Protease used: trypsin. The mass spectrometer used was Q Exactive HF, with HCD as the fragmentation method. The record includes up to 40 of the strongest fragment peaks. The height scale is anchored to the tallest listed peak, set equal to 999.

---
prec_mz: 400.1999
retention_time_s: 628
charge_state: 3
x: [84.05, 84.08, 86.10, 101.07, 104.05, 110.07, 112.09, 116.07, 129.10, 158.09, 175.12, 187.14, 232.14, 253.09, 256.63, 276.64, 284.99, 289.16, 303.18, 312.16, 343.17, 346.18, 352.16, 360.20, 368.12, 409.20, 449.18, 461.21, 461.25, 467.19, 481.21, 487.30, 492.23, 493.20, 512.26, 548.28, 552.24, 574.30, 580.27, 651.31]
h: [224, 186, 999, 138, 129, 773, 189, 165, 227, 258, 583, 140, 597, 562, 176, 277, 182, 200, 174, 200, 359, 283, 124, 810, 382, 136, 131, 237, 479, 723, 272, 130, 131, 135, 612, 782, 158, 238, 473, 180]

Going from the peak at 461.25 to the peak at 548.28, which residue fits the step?
The interval measures 87.03 and matches serine (S), residue mass 87.03.

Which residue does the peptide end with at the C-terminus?
It is arginine (R).

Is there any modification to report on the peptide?
Nope.

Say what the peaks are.
  86.10 L/I immonium
  360.20 y(3)
  548.28 y(5)
  110.07 H immonium
  467.19 b(4)
  232.14 y(2)
  175.12 y(1)
  253.09 internal DH
  461.25 y(4)
  580.27 b(5)
  368.12 internal DHD
  343.17 y(3)-NH3
  481.21 internal DHDL
  158.09 y(1)-NH3
  84.05 Q-NH3 immonium
  112.09 R-NH3 immonium
  651.31 b(6)
  101.07 Q immonium
  449.18 b(4)-H2O
  352.16 b(3)

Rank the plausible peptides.
VDHDLASTQGR
Est. probability: 99%

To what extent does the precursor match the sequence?
The error is +3.4 ppm, given a calculated m/z of 400.1985.